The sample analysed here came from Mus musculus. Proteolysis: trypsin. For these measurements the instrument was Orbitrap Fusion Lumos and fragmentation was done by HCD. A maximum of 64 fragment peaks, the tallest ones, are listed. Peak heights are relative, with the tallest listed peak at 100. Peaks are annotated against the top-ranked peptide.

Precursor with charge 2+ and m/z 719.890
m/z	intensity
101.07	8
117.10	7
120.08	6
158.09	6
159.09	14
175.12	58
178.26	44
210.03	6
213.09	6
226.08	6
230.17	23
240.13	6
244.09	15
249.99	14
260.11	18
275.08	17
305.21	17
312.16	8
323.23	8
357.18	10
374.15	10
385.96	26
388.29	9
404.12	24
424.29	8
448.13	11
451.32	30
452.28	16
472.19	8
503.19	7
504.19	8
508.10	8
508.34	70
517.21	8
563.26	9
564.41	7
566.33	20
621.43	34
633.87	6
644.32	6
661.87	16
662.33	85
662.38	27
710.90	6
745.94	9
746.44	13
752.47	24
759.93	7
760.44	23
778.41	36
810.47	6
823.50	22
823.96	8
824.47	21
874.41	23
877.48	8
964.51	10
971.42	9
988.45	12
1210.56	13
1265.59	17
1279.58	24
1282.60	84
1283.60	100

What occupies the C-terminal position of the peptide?
K, lysine.

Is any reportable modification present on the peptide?
Yes, this peptide carries carbamidomethylation on C2 and a TMTpro tag on K10.

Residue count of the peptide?
The peptide is 10 residues long.

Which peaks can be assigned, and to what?
451.32  y1
508.34  y2
621.43  y3
752.47  y4
823.50  y5
260.11  b2
374.15  b3
503.19  b4
988.45  b9
971.42  b9-NH3
305.21  intact tag

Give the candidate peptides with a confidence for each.
VC[+57.0215]NELAMLGK[+304.2071]
Match confidence: 0.99

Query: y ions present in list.
y1, y2, y3, y4 and y5.

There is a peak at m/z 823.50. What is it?
The ion at m/z 823.50 is y5, corresponding to the last 5 residues (AMLGK), charge 1+.